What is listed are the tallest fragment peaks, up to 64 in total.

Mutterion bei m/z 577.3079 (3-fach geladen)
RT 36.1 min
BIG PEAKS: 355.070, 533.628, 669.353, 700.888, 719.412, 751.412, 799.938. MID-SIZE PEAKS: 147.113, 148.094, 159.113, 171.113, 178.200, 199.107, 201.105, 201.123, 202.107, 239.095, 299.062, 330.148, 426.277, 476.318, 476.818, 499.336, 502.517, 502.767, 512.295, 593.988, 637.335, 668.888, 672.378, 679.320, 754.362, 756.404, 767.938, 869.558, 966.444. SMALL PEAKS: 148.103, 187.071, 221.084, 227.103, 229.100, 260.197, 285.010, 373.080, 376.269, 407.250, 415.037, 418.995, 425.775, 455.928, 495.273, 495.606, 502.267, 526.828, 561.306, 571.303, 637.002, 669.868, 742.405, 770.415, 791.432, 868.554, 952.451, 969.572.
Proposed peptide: MPTGGAAIM[+15.9949]RSGPNLLK
Est. probability: 90%
Modifications: oxidation on M9 | Monoisotopic mass: 1728.9015 Da | Precursor mass error: +0.2 ppm | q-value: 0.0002 | Residues the ladder does not order: G5-N14
Fragment matches: {"147.113": "y1", "201.105": "a2", "229.100": "b2", "260.197": "y2", "330.148": "b3", "533.628": "y16+++", "571.303": "prec-H2O+++", "668.888": "y14-CH4SO++", "672.378": "y13++", "679.320": "b14++", "700.888": "y14++", "719.412": "y15-CH4SO++", "742.405": "y15-H2O++", "751.412": "y15++", "767.938": "y16-CH4SO++", "791.432": "y16-NH3++", "799.938": "y16++"}

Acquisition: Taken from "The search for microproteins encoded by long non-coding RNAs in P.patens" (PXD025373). Organism: Physcomitrium patens. Peptidomic mass spectrometry of the moss Physcomitrella patens was used to validate translation of small open reading frames predicted in long non-coding RNAs. Experimental condition: material: gametophore; extract: endogenous peptides. The analysis was done without digesting the sample with a protease. Precursors were fragmented using HCD; instrument: Q Exactive HF.